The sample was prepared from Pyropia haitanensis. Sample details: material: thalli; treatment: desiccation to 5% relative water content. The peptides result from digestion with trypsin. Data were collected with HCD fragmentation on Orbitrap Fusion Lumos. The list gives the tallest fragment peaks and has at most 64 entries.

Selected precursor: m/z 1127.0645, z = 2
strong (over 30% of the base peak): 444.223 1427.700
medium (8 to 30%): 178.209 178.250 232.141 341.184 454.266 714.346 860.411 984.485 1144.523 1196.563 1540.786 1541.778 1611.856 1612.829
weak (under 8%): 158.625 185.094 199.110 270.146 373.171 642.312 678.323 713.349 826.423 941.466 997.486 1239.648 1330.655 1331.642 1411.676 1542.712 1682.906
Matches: {"VTGDPTAALPSVFHSLTDPDGR": "highly likely"}
Mods: none; Molecular formula: C98H153N27O34; Calculated mass: 2252.1073 Da; Intensity explained: 72%; Bonds covered: 10 of 21; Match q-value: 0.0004
Peak labels: 185.094 internal-PS; 199.110 internal-PT; 232.141 y2; 270.146 internal-PTA; 341.184 internal-PTAA; 373.171 b4; 444.223 y4; 454.266 internal-PTAAL; 642.312 b7; 713.349 b8; 714.346 y13^2; 826.423 b9; 860.411 y8; 997.486 y9; 1144.523 y10; 1330.655 y12; 1427.700 y13; 1540.786 y14; 1541.778 y14 13C